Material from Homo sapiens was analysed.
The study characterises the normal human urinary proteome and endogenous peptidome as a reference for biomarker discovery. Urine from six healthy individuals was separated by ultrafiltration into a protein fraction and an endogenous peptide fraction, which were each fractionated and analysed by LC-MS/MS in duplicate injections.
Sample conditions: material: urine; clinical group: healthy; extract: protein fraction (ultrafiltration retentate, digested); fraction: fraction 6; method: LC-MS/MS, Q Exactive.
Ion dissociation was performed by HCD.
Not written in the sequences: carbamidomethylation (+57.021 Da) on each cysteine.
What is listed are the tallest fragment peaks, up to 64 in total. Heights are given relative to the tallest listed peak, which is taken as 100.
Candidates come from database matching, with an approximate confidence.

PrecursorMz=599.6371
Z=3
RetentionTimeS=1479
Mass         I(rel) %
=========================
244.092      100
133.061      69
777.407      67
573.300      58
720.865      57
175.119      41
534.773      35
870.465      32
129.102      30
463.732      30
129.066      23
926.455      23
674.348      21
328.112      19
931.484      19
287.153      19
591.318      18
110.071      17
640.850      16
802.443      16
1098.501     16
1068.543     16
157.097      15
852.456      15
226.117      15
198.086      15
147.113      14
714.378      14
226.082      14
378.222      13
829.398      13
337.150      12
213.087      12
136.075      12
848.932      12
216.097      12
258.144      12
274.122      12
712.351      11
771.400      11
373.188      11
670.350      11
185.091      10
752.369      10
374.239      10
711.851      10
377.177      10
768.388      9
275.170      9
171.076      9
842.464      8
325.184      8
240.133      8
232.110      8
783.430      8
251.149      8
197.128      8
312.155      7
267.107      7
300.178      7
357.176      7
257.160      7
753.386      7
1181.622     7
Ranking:
* N(+0.98)QLCVLHEKTPVSDR	65%
* NQ(+0.98)LCVLHEKTPVSDR	30%
These differ only in where the modification sits.
Protein's organism: Homo sapiens; Neutral mass: 1795.889 Da
What each peak is (best match):
110.071	imm. H
175.119	y1
197.128	int PV
216.097	a2
226.082	b2-H2O
240.133	int EK-H2O
244.092	b2
251.149	int LH
258.144	int EK
267.107	int HE
274.122	int LC
287.153	y5++
357.176	b3
373.188	int LCV
377.177	y3
534.773	y9++
573.300	y5
591.318	y10++
640.850	y11++
674.348	y6
712.351	y12-NH3++
720.865	y12++
777.407	y13++
802.443	y7
931.484	y8
1068.543	y9
1181.622	y10